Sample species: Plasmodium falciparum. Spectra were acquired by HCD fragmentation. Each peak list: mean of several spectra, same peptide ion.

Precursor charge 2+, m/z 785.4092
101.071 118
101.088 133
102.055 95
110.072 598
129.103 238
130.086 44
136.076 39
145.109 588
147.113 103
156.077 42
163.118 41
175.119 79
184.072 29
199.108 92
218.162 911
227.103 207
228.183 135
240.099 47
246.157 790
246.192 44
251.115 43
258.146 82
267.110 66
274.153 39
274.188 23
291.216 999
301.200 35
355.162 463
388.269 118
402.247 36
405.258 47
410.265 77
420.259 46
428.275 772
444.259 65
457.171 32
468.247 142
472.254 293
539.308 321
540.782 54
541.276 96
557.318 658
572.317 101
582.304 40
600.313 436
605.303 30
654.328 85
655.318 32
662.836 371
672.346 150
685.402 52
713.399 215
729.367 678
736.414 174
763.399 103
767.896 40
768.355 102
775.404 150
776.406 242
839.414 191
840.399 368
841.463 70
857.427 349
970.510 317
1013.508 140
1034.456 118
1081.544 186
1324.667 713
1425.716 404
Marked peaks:
291.216	y1
428.275	y2
557.318	y3
672.346	y4
729.367	y5
857.427	y6
970.510	y7
1324.667	y10
662.836	y10 2+
246.157	b1
472.254	b3
600.313	b4
713.399	b5
841.463	b6
1013.508	b8
274.188	y1-NH3
410.265	y2-H2O
539.308	y3-H2O
654.328	y4-H2O
655.318	y4-NH3
839.414	y6-H2O
840.399	y6-NH3
1081.544	y8-NH3
540.782	y8-H2O 2+
541.276	y8-NH3 2+
605.303	y9-H2O 2+
582.304	b4-H2O
218.162	a1
444.259	a3
572.317	a4
685.402	a5
776.406	parent-H2O 2+
199.108	int(PE-CO)
227.103	int(PE)
267.110	int(EH)
355.162	int(PEQ)
468.247	int(PEQI)
101.071	imm Q
102.055	imm E
110.072	imm H
145.109	tag ion
Assignment: (itraq4)-TPEQIQGDEHK(itraq4) 99%
Formula: C61[13C]6H108N18[15N]2O23 | Calculated monoisotopic mass: 1568.8038 Da | Share of listed intensity explained: 83% | Backbone bonds with an ion: 9 of 10 | From protein: Hsp70-Hsp90 organising protein (HOP, Q8ILC1) | Location: 237-247